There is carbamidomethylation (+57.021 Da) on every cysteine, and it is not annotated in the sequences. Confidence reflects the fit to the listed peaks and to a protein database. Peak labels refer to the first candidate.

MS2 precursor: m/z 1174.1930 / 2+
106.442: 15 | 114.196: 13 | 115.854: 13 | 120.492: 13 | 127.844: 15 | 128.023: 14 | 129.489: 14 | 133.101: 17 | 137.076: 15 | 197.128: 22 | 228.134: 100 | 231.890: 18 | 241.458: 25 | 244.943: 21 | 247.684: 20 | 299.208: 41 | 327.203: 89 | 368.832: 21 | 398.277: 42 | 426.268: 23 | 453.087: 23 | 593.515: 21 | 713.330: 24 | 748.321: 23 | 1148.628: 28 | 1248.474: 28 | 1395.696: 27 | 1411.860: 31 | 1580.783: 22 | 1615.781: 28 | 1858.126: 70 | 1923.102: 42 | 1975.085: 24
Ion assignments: b3 at 228.13, a4 at 299.21, b4 at 327.20, a5 at 398.28, b5 at 426.27, y10 at 1148.63, y13-CH4SO at 1411.86, y17-CH4SO at 1858.13
Proposed sequence: GGIVVPVIHTLLLTVLAM(+15.99)SIER (60%)

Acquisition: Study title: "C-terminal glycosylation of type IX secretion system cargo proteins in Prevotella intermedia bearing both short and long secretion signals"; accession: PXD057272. The sample was prepared from Prevotella intermedia ATCC 25611 = DSM 20706. Recorded for this sample: strain: ATCC 25611; medium: brain-heart infusion and tryptic soy broth with hemin, vitamin K and cysteine; time: 24 h growth. For digestion, trypsin was used. Measurements were performed with Orbitrap Fusion Lumos as the instrument.